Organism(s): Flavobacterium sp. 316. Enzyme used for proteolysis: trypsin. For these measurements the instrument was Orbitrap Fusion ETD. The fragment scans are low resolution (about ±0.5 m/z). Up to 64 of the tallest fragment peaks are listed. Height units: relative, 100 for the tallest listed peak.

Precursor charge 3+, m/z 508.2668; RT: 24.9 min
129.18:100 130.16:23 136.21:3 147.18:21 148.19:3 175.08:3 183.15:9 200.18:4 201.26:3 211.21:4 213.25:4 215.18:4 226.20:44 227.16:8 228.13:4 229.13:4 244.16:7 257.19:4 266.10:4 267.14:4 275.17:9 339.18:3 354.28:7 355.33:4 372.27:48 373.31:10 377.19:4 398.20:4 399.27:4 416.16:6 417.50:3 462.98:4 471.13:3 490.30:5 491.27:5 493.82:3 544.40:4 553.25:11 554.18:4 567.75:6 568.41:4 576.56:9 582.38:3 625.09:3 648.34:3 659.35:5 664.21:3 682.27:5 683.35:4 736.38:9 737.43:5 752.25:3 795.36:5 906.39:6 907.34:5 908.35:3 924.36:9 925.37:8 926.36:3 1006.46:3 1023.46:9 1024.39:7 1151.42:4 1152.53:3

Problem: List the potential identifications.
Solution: KVEIEHENGDPKK (prob. 0.99)

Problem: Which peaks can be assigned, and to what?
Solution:
* 147.18 = y1
* 275.17 = y2
* 372.27 = y3
* 244.16 = y4(2+)
* 544.40 = y5
* 924.36 = y8
* 648.34 = y11(2+)
* 736.38 = b6
* 490.30 = b8(2+)
* 576.56 = b10(2+)
* 129.18 = y1-H2O
* 354.28 = y3-H2O
* 906.39 = y8-H2O
* 211.21 = b2-NH3
* 339.18 = b3-H2O
* 582.38 = b5-NH3
* 200.18 = a2
* 373.31 = y3+i
* 737.43 = b6+i

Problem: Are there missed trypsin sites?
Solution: Yes, 2; the enzyme did not cut after K1 and K12.